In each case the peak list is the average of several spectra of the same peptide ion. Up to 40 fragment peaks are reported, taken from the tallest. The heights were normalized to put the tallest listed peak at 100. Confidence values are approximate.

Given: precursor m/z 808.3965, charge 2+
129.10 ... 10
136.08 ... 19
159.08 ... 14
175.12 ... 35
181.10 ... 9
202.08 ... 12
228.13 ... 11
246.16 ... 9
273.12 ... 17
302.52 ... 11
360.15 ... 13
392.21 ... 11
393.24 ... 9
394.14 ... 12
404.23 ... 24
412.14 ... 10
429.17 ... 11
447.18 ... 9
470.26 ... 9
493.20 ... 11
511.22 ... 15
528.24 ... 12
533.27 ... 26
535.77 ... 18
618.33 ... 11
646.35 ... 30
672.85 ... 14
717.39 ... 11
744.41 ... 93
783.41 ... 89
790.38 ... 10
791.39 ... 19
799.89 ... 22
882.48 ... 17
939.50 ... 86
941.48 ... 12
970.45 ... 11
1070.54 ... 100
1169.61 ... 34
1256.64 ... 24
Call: TGNSSVMGVHIESAAR, probability 99%
PTMs: none
Theoretical neutral mass: 1614.7784 Da
Matched intensity: 68%
Backbone bonds with an ion: 13 of 15
Protein: L(+)-tartrate dehydratase subunit alpha (ttdA, P05847)
Species: Escherichia coli
Ions assigned: 159.08: b2; 175.12: y1; 202.08: internal-NS; 246.16: y2; 273.12: b3; 360.15: b4; 404.23: y4; 429.17: b5-H2O; 447.18: b5; 470.26: y9^2; 528.24: b6-H2O; 533.27: y5; 535.77: y10^2; 646.35: y6; 783.41: y7; 799.89: precursor-NH3^2; 882.48: y8; 939.50: y9; 970.45: b10; 1070.54: y10; 1169.61: y11; 1256.64: y12

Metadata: Sample from Escherichia coli. Peptides were fragmented with HCD.